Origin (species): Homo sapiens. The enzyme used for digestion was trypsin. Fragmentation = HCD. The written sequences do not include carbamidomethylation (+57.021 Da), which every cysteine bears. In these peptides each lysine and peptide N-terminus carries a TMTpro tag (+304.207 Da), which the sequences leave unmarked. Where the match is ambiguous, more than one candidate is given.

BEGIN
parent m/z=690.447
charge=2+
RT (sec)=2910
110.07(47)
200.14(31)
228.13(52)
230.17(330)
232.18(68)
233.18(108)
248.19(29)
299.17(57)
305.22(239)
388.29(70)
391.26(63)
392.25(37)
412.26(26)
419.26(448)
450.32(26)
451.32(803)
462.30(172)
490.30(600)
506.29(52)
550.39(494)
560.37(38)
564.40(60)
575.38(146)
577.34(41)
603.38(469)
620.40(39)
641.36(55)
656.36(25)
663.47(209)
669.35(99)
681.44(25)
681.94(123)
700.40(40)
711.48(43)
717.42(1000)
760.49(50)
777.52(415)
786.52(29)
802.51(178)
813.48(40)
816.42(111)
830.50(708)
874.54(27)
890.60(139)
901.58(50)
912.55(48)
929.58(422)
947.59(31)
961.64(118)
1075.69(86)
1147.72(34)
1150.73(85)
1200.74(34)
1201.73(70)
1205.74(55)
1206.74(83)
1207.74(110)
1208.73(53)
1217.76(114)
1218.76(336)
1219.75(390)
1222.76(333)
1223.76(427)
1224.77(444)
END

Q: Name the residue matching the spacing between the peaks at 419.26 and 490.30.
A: Spacing 71.04 -> alanine (A), residue mass 71.04.

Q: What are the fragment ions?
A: 200.14 (internal-LN-CO), 228.13 (internal-LN), 299.17 (internal-ALN), 305.22 (intact tag), 391.26 (a1), 412.26 (internal-ALNI), 419.26 (b1), 451.32 (y1), 462.30 (a2), 490.30 (b2), 550.39 (y2), 575.38 (a3), 603.38 (b3), 663.47 (y3), 681.44 (prec-H2O 2+), 681.94 (prec-NH3 2+), 700.40 (b4-NH3), 717.42 (b4), 760.49 (y4-NH3), 777.52 (y4), 802.51 (a5), 813.48 (b5-NH3), 830.50 (b5), 890.60 (y5), 901.58 (a6), 912.55 (b6-NH3), 929.58 (b6), 961.64 (y6)

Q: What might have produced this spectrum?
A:
- NALNIVK (very strong, 99%)